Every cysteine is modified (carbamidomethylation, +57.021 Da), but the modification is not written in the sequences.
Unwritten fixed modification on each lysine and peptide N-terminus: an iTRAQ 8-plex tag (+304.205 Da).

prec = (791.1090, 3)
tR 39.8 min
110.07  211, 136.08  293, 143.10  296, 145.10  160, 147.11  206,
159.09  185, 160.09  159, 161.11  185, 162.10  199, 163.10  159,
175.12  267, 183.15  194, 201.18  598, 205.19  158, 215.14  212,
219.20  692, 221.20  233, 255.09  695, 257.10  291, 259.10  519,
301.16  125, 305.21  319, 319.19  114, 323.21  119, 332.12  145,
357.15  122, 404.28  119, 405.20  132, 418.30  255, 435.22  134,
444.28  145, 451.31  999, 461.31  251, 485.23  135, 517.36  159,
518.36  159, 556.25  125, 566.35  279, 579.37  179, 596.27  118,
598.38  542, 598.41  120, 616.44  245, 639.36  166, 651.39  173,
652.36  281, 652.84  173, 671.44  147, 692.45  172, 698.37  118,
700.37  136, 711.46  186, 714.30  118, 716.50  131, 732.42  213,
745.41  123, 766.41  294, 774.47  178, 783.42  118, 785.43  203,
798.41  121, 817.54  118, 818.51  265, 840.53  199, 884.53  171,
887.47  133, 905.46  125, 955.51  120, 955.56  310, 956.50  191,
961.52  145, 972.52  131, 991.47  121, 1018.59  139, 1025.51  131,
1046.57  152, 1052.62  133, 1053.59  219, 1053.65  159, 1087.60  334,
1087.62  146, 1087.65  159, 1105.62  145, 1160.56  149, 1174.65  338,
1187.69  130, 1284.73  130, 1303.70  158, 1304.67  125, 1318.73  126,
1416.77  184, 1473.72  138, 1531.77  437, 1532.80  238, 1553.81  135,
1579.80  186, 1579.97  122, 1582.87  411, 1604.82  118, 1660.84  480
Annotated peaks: tag ion (305.21); y1 (451.31); b1 (461.31); y2 (598.38); b9 2+ (652.36); y9 2+ (700.37); y3 (711.46); b11 2+ (766.41); precursor-NH3 3+ (785.43); b4 (818.51); y4 (840.53); b13 2+ (887.47); b6-NH3 (955.56); b7 (1087.62); b8 (1174.65); b9 (1303.70); b10 (1416.77); y11 (1553.81); b12 (1660.84)
Best candidate: RPLFPGDSEIDELFK (99%)
Elemental formula: C95[13C]14H171N25[15N]2O31 | Monoisotopic mass: 2370.3045 Da | Precursor error: +0.3 ppm | Backbone bonds with an ion: 11 of 14 | Order not fixed by the main ion series: P2-F4, P5-G6

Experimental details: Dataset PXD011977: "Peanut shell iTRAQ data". The sample comes from Arachis hypogaea. Experimental condition: run type: fraction series; material: shell; extract: high-pH reversed-phase peptide fraction; itraq channels: mixed treatment conditions. Proteins were proteolysed with trypsin. Source instrument: TripleTOF 5600.